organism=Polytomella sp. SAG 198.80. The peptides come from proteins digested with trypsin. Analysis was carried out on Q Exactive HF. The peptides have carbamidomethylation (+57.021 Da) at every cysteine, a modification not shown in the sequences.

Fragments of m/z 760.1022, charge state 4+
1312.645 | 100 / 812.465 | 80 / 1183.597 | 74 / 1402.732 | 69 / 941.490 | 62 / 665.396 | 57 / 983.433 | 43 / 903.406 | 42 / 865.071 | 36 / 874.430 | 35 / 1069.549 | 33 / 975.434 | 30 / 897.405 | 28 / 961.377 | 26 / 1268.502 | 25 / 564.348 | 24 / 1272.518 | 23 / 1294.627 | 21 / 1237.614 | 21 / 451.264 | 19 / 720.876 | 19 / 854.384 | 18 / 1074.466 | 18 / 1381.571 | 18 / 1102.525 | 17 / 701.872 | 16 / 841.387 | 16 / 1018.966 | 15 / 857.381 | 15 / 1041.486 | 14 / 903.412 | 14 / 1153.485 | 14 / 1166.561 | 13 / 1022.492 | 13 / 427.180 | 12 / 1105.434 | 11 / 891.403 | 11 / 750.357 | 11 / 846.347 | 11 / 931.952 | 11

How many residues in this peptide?
A total of 26 residues.

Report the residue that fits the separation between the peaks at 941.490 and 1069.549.
Gap of 128.059 observed, consistent with residue mass 128.059 for glutamine (Q).

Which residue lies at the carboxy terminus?
Arginine, R.

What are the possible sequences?
1) ESLDAAREESSDSGYKENQEFTLYIR | 99%

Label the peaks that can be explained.
  1312.645 y10
  812.465 y6
  1183.597 y9
  941.490 y7
  665.396 y5
  983.433 b9-H2O
  865.071 y22+++
  874.430 y14++
  1069.549 y8
  564.348 y4
  1272.518 b12-H2O
  1294.627 y10-H2O
  451.264 y3
  720.876 y11++
  854.384 b8-H2O
  841.387 y21+++
  1018.966 y17++
  903.412 y23+++
  1166.561 y9-NH3
  427.180 b4-H2O
  931.952 y15++

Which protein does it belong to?
Uncharacterized protein (PPAR00522_LOCUS5921, A0A7S0YCV1, Polytomella parva), residues 272 to 297.

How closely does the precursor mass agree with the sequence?
m/z calculated: 760.1060. Resulting error: -5.0 ppm.

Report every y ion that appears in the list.
y3, y4, y5, y6, y7, y8, y9, y10, y11, y14, y15, y17, y21, y22 and y23.

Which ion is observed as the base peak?
m/z 1312.645 is due to y10, that is, the last 10 residues (ENQEFTLYIR), charge 1+.